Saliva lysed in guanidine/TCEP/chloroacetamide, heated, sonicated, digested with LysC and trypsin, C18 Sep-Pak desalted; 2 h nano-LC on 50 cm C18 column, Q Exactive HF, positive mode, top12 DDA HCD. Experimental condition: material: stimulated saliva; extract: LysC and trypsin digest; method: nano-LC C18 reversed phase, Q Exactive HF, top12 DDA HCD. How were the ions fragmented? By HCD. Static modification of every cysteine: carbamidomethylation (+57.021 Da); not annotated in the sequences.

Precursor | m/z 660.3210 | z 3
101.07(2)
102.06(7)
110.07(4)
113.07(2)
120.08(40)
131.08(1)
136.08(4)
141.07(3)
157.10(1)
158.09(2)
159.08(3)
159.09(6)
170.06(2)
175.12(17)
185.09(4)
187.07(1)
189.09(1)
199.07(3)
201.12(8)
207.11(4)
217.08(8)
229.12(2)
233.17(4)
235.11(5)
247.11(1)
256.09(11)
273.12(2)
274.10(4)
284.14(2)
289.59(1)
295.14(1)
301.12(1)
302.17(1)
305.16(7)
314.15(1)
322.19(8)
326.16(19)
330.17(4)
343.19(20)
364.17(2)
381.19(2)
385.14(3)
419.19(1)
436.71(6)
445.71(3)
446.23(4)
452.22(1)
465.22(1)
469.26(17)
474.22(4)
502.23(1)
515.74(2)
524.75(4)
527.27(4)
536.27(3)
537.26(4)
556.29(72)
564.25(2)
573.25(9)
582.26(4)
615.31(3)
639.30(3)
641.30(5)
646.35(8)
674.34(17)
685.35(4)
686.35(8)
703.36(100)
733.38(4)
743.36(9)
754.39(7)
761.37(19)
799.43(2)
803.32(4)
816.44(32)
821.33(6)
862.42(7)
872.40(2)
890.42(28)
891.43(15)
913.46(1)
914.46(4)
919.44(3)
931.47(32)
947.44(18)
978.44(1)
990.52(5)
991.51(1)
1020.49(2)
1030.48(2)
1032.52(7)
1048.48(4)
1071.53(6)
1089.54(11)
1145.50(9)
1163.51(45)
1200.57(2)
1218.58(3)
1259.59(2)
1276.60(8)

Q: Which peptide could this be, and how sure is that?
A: WRPSFSEGTDLFSFFR
Assignment confidence: 0.98

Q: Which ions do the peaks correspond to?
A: 102.06 [Imm-E] | 120.08 [Imm-F] | 131.08 [GT-CO internal] | 141.07 [GT-H2O internal] | 157.10 [PS-CO internal] | 158.09 [y1-NH3] | 159.08 [GT internal] | 159.09 [Imm-W] | 175.12 [y1] | 185.09 [PS internal] | 187.07 [EG internal] | 189.09 [SE-CO internal] | 199.07 [SE-H2O internal] | 201.12 [DL-CO internal] | 207.11 [SF-CO internal] | 217.08 [SE internal] | 229.12 [DL internal] | 235.11 [SF internal] | 256.09 [SEG-H2O internal] | 274.10 [SEG internal] | 295.14 [FF internal] | 305.16 [y2-NH3] | 322.19 [y2] | 326.16 [b2-NH3] | 330.17 [TDL internal] | 343.19 [b2] | 381.19 [b6++] | 419.19 [PSFS internal] | 436.71 [b7-H2O++] | 445.71 [b7++] | 452.22 [y3-NH3] | 465.22 [b8-H2O++] | 469.26 [y3] | 474.22 [b8++] | 515.74 [b9-H2O++] | 524.75 [b9++] | 527.27 [b4] | 536.27 [y9-H2O++] | 556.29 [y4] | 573.25 [b10-H2O++] | 582.26 [b10++] | 646.35 [a5] | 674.34 [b5] | 685.35 [y5-H2O] | 703.36 [y5] | 733.38 [a6] | 743.36 [b6-H2O] | 761.37 [b6] | 816.44 [y6] | 862.42 [a7] | 872.40 [b7-H2O] | 890.42 [b7] | 913.46 [y7-H2O] | 919.44 [a8] | 931.47 [y7] | 947.44 [b8] | 1020.49 [a9] | 1030.48 [b9-H2O] | 1032.52 [y8] | 1048.48 [b9] | 1071.53 [y9-H2O] | 1089.54 [y9] | 1145.50 [b10-H2O] | 1163.51 [b10] | 1200.57 [y10-H2O] | 1218.58 [y10] | 1276.60 [b11]

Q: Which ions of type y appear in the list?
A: y1, y2, y3, y4, y5, y6, y7, y8, y9 and y10.